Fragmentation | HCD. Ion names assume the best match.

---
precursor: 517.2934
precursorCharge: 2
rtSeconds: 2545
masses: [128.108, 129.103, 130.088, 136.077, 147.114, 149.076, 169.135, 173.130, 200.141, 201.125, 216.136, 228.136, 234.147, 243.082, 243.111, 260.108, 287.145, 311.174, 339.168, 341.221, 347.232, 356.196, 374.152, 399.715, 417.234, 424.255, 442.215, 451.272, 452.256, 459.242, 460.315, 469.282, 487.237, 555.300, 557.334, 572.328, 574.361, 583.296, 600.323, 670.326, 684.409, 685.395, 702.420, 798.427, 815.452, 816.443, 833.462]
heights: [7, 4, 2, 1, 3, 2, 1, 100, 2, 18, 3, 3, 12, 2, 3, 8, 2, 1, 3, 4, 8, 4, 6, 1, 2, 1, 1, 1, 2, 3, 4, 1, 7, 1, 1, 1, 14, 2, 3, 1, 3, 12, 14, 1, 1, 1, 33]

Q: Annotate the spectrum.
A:
ion	m/z
y1-H2O	129.103
y1-NH3	130.088
y1	147.114
a2	173.130
int. NL-CO	200.141
b2	201.125
y2-H2O	216.136
int. NL	228.136
y2	234.147
int. QN	243.111
int. MQ	260.108
int. NLL	341.221
y3	347.232
int. QNL	356.196
int. MQN	374.152
y7(2+)	417.234
b4-H2O	442.215
y4	460.315
int. QNLL	469.282
int. IMQN	487.237
y5-NH3	557.334
y5	574.361
b6-NH3	670.326
y6-H2O	684.409
y6-NH3	685.395
y6	702.420
y7-H2O	815.452
y7-NH3	816.443
y7	833.462

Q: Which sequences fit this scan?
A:
- SIMQNLLSK [confident, 99%]

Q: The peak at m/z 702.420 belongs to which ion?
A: m/z 702.420 is identified as y6, representing the last 6 residues (QNLLSK), charge 1+.

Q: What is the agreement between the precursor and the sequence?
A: From the calculated m/z, 517.2892, an error of +8.2 ppm follows.